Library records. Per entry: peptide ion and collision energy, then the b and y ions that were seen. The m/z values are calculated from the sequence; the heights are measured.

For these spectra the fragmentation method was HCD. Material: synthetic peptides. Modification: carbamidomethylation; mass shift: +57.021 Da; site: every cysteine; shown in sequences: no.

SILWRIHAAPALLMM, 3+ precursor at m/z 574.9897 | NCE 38
BEGIN PEAKS
[150.058,45%] (y1)
[201.123,16%] (b2)
[281.099,21%] (y2)
[314.207,4%] (b3)
[453.769,24%] (b7^2)
[489.288,36%] (b8^2)
[524.806,100%] (b9^2)
[573.333,25%] (b10^2)
[608.851,88%] (b11^2)
[656.388,7%] (b5)
[665.393,12%] (b12^2)
[721.935,3%] (b13^2)
[769.472,9%] (b6)
[906.531,10%] (b7)
[977.568,11%] (b8)
[1048.605,41%] (b9)
[1216.695,7%] (b11)
[1329.779,4%] (b12)
END PEAKS

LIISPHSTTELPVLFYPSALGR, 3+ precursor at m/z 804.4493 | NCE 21
BEGIN PEAKS
[227.175,15%] (b2)
[382.208,9%] (y7^2)
[540.290,11%] (b10^2)
[596.832,15%] (b11^2)
[600.346,100%] (y6)
[610.345,63%] (y11^2)
[645.359,34%] (b12^2)
[694.893,64%] (b13^2)
[751.435,55%] (b14^2)
[763.410,58%] (y7)
[824.969,49%] (b15^2)
[910.478,72%] (y8)
[1023.562,19%] (y9)
[1093.086,24%] (y20^2)
[1192.657,36%] (b11)
END PEAKS

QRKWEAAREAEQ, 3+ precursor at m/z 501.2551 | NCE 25
BEGIN PEAKS
[147.076,26%] (y1)
[276.119,1%] (y2)
[285.167,1%] (b2)
[300.174,2%] (b4^2)
[364.696,6%] (b5^2)
[400.214,2%] (b6^2)
[413.262,3%] (b3)
[435.733,1%] (b7^2)
[513.783,2%] (b8^2)
[545.252,1%] (y9^2)
[578.305,2%] (b9^2)
[599.341,1%] (b4)
[613.823,12%] (b10^2)
[632.300,3%] (y5)
[678.344,100%] (b11^2)
[687.350,4%] (y11^2)
[703.337,6%] (y6)
[728.384,1%] (b5)
[774.374,12%] (y7)
[903.417,3%] (y8)
END PEAKS

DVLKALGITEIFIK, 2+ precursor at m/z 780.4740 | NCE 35
BEGIN PEAKS
[147.113,43%] (y1)
[215.103,100%] (b2)
[260.197,39%] (y2)
[328.187,30%] (b3)
[407.265,53%] (y3)
[456.282,23%] (b4)
[520.349,28%] (y4)
[520.803,6%] (b10^2)
[527.319,64%] (b5)
[577.345,3%] (b11^2)
[616.884,48%] (y11^2)
[640.403,23%] (b6)
[649.392,10%] (y5)
[673.426,17%] (y12^2)
[697.424,8%] (b7)
[722.961,2%] (y13^2)
[750.440,28%] (y6)
[810.508,13%] (b8)
[863.524,11%] (y7)
[911.556,6%] (b9)
[920.545,72%] (y8)
[1033.629,54%] (y9)
[1040.599,29%] (b10)
[1104.666,91%] (y10)
[1153.683,12%] (b11)
[1232.761,23%] (y11)
[1300.751,5%] (b12)
[1345.845,3%] (y12)
END PEAKS

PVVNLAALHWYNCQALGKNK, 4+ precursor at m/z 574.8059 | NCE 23
BEGIN PEAKS
[147.113,2%] (y1)
[197.128,28%] (b2)
[261.156,3%] (y2)
[280.182,4%] (y5^2)
[296.197,8%] (b3)
[315.700,4%] (y6^2)
[379.730,1%] (y7^2)
[410.240,3%] (b4)
[446.272,18%] (y4)
[458.274,10%] (b9^2)
[459.745,3%] (y8^2)
[506.914,9%] (y12^3)
[523.324,6%] (b5)
[544.609,2%] (y13^3)
[551.314,5%] (b10^2)
[559.356,24%] (y5)
[568.288,4%] (y14^3)
[591.967,7%] (y15^3)
[594.361,3%] (b6)
[598.298,7%] (y10^2)
[629.661,7%] (y16^3)
[630.393,19%] (y6)
[632.846,5%] (b11^2)
[665.398,6%] (b7)
[667.676,20%] (y17^3)
[689.867,11%] (b12^2)
[691.338,18%] (y11^2)
[700.698,100%] (y18^3)
[733.721,14%] (y19^3)
[759.867,12%] (y12^2)
[769.882,5%] (b13^2)
[816.409,4%] (y13^2)
[833.912,5%] (b14^2)
[851.928,7%] (y14^2)
[869.430,5%] (b15^2)
[887.446,9%] (y15^2)
[943.988,7%] (y16^2)
[1001.010,6%] (y17^2)
END PEAKS

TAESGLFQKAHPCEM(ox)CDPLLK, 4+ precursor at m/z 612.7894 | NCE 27
BEGIN PEAKS
[147.113,6%] (y1)
[173.092,43%] (b2)
[235.670,1%] (y4^2)
[260.197,6%] (y2)
[302.135,4%] (b3)
[373.281,1%] (y3)
[389.167,1%] (b4)
[446.188,1%] (b5)
[470.334,34%] (y4)
[559.272,1%] (b6)
[568.589,1%] (b15^3)
[585.799,4%] (b11^2)
[591.254,1%] (y9^2)
[630.628,2%] (y15^3)
[639.780,31%] (y10^2)
[660.275,2%] (b17^3)
[668.323,1%] (y16^3)
[687.330,9%] (y17^3)
[692.625,1%] (b18^3)
[706.341,1%] (b7)
[708.309,1%] (y11^2)
[716.341,32%] (y18^3)
[743.828,2%] (y12^2)
[745.391,2%] (y6)
[759.355,100%] (y19^3)
[778.862,1%] (b14^2)
[783.034,32%] (y20^3)
[807.875,3%] (y13^2)
[834.399,1%] (b8)
[852.379,1%] (b15^2)
[871.905,4%] (y14^2)
[892.427,1%] (y7)
[945.439,7%] (y15^2)
[989.908,1%] (b17^2)
[1021.469,1%] (y8)
[1030.492,2%] (y17^2)
[1033.531,2%] (b10)
[1074.008,1%] (y18^2)
[1181.500,1%] (y9)
[1278.553,1%] (y10)
END PEAKS

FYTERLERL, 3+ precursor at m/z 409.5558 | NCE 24
BEGIN PEAKS
[132.102,2%] (y1)
[288.203,1%] (y2)
[311.139,3%] (b2)
[343.719,2%] (y5^2)
[349.169,1%] (b5^2)
[408.240,3%] (y6^2)
[412.187,1%] (b3)
[417.246,1%] (y3)
[458.764,100%] (y7^2)
[530.330,1%] (y4)
[540.296,77%] (y8^2)
END PEAKS

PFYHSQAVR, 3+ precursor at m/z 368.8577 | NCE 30
BEGIN PEAKS
[175.119,54%] (y1)
[245.128,14%] (b2)
[273.129,22%] (b4^2)
[274.187,12%] (y2)
[345.224,36%] (y3)
[349.191,74%] (y6^2)
[408.192,7%] (b3)
[430.722,9%] (y7^2)
[473.283,23%] (y4)
[504.257,8%] (y8^2)
[560.315,100%] (y5)
[697.374,42%] (y6)
END PEAKS

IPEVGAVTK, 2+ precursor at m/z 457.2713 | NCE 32
BEGIN PEAKS
[147.113,5%] (y1)
[211.144,3%] (b2)
[248.160,8%] (y2)
[340.187,1%] (b3)
[347.229,3%] (y3)
[400.729,100%] (y8^2)
[418.266,1%] (y4)
[439.255,1%] (b4)
[475.287,11%] (y5)
[567.314,1%] (b6)
[574.356,24%] (y6)
[666.382,1%] (b7)
[703.398,23%] (y7)
[800.451,22%] (y8)
END PEAKS

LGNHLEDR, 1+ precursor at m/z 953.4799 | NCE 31
BEGIN PEAKS
[175.119,100%] (y1)
[290.146,39%] (y2)
[419.188,5%] (y3)
[422.215,19%] (b4)
[532.273,5%] (y4)
[535.299,35%] (b5)
[664.341,22%] (b6)
[669.331,11%] (y5)
[779.368,92%] (b7)
[783.374,8%] (y6)
[840.396,2%] (y7)
END PEAKS

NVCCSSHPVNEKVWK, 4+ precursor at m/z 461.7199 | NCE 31
BEGIN PEAKS
[147.113,26%] (y1)
[214.119,23%] (b2)
[280.681,2%] (y4^2)
[333.192,41%] (y2)
[333.859,7%] (y8^3)
[374.149,2%] (b3)
[379.545,6%] (y9^3)
[402.224,2%] (y6^2)
[408.556,3%] (y10^3)
[432.261,17%] (y3)
[437.567,6%] (y11^3)
[451.758,2%] (y7^2)
[490.910,29%] (y12^3)
[500.285,100%] (y8^2)
[544.254,70%] (y13^3)
[560.355,7%] (y4)
[568.814,18%] (y9^2)
[612.330,12%] (y10^2)
[655.846,54%] (y11^2)
[689.398,6%] (y5)
[735.862,42%] (y12^2)
[803.441,34%] (y6)
[815.877,12%] (y13^2)
[902.509,10%] (y7)
[999.562,37%] (y8)
END PEAKS

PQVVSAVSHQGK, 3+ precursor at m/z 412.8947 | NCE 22
BEGIN PEAKS
[147.113,3%] (y1)
[204.134,4%] (y2)
[226.119,38%] (b2)
[235.130,5%] (y4^2)
[278.646,22%] (y5^2)
[325.187,14%] (b3)
[328.180,19%] (y6^2)
[332.193,10%] (y3)
[363.698,6%] (y7^2)
[407.214,100%] (y8^2)
[424.255,11%] (b4)
[453.246,5%] (b9^2)
[456.749,22%] (y9^2)
[469.252,18%] (y4)
[506.283,61%] (y10^2)
[511.287,8%] (b5)
[517.275,4%] (b10^2)
[545.786,3%] (b11^2)
[556.284,63%] (y5)
[570.312,22%] (y11^2)
[582.325,36%] (b6)
[655.352,11%] (y6)
[681.393,5%] (b7)
[726.389,4%] (y7)
[768.425,1%] (b8)
[813.421,11%] (y8)
[912.490,3%] (y9)
END PEAKS